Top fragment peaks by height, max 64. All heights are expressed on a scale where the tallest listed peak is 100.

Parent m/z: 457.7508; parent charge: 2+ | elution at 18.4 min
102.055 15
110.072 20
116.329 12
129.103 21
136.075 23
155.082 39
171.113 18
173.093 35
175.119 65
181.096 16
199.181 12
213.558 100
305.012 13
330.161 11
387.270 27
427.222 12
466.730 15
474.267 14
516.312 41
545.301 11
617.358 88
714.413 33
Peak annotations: y1 +R (175.119), y3 +VI (387.270), y4 +E (516.312), y5 +T (617.358), y6 +P (714.413), a1 (102.055), a2 (173.093)
Top candidate: EAPTEVIR (0.99)
Calculated mass: 913.4869 Da
Intensity explained: 47%
Bonds covered: 5 of 7
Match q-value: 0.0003
Neutral mass: 913.487 Da

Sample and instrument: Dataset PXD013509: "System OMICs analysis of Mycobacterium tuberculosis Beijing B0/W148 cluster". The sample material stems from Mycobacterium tuberculosis. Sample conditions: material: cells; medium: Middlebrook 7H9 with OADC; extract: whole-cell lysate, in-gel trypsin digest. Digestion protease: trypsin. Data acquired on Q Exactive.